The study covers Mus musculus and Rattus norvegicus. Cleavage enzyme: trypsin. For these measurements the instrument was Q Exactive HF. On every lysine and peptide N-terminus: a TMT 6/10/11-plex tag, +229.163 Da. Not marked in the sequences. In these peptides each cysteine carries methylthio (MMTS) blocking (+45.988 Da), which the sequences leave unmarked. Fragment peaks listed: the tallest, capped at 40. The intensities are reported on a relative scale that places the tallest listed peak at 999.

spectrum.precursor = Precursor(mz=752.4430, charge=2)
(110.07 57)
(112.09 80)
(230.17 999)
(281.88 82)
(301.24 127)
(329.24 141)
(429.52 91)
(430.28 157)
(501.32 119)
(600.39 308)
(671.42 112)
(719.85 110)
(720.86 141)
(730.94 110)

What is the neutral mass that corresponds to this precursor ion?
1502.871 Da; that is (m/z − 1.00728) times 2.

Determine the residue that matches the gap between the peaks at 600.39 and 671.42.
Peak-to-peak difference 71.03; matches alanine (A), residue mass 71.04.

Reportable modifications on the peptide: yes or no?
None to report.

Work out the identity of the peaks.
- 230.17: cleaved tag
- 600.39: b4
- 430.28: b2
- 329.24: b1
- 301.24: a1
- 501.32: b3
- 671.42: b5

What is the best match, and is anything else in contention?
#1 VTAVASQNQK - 99%

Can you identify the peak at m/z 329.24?
m/z 329.24 is due to b1, that is, the first residue (V), charge 1+.

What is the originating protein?
Transmembrane protein 214 (Tmem214, A1L1L2, Rattus norvegicus), residues 93 to 102.

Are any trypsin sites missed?
None.